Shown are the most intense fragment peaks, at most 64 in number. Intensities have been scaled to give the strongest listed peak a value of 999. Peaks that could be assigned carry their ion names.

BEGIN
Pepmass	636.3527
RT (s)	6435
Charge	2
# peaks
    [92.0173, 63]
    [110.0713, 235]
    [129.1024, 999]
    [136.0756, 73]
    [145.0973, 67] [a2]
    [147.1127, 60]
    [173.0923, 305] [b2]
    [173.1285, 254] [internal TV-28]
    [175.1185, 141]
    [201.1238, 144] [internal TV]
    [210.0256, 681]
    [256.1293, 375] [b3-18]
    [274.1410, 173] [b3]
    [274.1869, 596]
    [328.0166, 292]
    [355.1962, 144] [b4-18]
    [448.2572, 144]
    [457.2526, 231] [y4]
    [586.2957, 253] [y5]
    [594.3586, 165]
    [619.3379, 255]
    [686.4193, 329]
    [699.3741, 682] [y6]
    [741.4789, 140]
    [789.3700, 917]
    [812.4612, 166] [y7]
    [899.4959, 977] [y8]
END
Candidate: TATVSIIEGQRP, 0.50 / TATVSILEGQRP, 0.50
The I/L forms fit the peaks equally well.
Observed mass: 1270.691 Da

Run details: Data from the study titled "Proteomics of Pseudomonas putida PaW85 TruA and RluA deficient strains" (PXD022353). Sample organism: Pseudomonas putida KT2440. Sample conditions: strain: PaW85 (KT2440 isogenic); material: whole cells; genotype: rluA deletion; medium: M9 glucose + casamino acids; time: mid-log phase. The peptides come from proteins digested with trypsin. Measured on LTQ Orbitrap XL.